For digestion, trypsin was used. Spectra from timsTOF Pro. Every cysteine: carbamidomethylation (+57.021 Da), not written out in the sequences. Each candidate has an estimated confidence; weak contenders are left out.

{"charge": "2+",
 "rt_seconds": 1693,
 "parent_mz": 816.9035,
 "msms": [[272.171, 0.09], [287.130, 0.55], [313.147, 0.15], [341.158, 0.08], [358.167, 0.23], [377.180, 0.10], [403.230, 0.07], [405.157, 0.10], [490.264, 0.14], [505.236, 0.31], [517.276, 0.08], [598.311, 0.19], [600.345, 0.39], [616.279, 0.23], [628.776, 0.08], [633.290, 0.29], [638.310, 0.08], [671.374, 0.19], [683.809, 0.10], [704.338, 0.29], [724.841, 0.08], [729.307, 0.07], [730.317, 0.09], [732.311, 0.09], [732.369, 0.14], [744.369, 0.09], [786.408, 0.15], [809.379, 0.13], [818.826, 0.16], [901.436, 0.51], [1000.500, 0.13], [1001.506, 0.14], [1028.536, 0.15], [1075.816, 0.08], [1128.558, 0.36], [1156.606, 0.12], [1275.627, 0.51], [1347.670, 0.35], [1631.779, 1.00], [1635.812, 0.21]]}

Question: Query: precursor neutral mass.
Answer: A neutral mass of 1631.792 Da follows from (m/z − 1.00728) × 2.

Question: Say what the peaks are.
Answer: y5 (600.345), y6 (671.374), y7 (786.408), y8 (901.436), y9 (1000.500), y10 (1128.558), y11 (1275.627), y11++ (638.310), b3 (287.130), b4 (358.167), b5 (505.236), b6 (633.290), b7 (732.369), b6-NH3 (616.279), internal-PQS (313.147), y9 13C (1001.506)

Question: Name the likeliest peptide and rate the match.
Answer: {"SQAAFQVDDAPQSIR": "very high"}

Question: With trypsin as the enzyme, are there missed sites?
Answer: No.

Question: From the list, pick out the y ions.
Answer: y5, y6, y7, y8, y9, y10 and y11.